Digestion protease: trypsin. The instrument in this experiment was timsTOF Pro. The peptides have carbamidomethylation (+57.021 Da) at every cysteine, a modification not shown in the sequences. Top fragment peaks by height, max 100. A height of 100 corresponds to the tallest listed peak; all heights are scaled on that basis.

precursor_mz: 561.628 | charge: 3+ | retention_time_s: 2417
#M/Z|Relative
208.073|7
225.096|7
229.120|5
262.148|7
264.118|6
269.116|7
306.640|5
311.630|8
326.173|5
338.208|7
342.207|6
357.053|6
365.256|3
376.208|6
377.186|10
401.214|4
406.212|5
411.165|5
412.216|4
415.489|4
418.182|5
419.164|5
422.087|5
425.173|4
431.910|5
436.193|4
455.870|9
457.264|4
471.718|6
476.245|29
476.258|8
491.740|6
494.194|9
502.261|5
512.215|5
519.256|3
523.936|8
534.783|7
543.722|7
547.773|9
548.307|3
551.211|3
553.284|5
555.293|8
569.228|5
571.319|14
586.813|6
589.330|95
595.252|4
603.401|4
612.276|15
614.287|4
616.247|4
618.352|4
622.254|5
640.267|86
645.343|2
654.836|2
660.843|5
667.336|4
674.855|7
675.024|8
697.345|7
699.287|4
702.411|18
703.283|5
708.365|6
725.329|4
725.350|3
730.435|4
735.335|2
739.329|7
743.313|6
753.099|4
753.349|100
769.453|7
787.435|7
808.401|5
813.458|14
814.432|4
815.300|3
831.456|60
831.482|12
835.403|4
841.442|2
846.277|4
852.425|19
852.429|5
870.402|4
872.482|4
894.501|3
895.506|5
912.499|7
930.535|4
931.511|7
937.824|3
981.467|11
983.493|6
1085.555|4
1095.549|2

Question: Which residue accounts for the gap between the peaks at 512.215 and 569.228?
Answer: The two peaks differ by 57.013; this matches glycine (G), residue mass 57.021.

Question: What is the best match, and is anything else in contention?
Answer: SHGETGAIVELLTEAR (confidence 99%)

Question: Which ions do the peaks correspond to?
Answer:
  476.245 y4
  589.330 y5
  702.411 y6
  831.456 y7
  930.535 y8
  225.096 b2
  411.165 b4
  512.215 b5
  569.228 b6
  640.267 b7
  753.349 b8
  377.186 b8²⁺
  852.425 b9
  981.467 b10
  547.773 b11²⁺
  654.836 b13²⁺
  571.319 y5-H2O
  813.458 y7-H2O
  814.432 y7-NH3
  912.499 y8-H2O
  494.194 b5-H2O
  551.211 b6-H2O
  622.254 b7-H2O
  311.630 b7-H2O²⁺
  735.335 b8-H2O
  612.276 a7
  229.120 int VE
  457.264 int ELLT